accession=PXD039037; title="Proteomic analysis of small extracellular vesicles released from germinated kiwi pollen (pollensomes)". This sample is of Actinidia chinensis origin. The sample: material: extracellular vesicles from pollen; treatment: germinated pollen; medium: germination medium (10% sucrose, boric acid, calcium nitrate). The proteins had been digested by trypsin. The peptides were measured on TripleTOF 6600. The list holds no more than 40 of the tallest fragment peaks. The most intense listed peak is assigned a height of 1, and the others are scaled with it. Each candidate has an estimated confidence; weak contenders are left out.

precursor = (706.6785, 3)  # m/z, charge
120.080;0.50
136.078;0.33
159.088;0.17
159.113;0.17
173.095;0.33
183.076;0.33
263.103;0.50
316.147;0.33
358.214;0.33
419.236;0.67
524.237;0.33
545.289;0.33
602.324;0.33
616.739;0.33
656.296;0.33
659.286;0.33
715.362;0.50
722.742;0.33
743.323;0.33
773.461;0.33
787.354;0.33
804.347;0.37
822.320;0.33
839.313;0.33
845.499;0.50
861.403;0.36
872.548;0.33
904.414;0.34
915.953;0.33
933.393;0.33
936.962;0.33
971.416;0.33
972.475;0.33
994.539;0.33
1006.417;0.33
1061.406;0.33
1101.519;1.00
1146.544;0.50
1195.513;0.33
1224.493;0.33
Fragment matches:
y3: 358.214
y6: 715.362
y8: 972.475
y9: 1101.519
b3: 316.147
b8: 904.414
b10: 1146.544
Interpretation: LSDAMVTWIEAWDELNPK (90%)
Molecular formula: C96H144N22O30S; Cleavages seen: 6 of 17; Protein match: UDP-arabinopyranose mutase (CEY00_Acc30791, A0A2R6P9U1); Residues: 327-344; Taxon: Actinidia chinensis; Order not fixed by the main ion series: L1-D3, A4-W8, A11-W12, D13-L15, N16-K18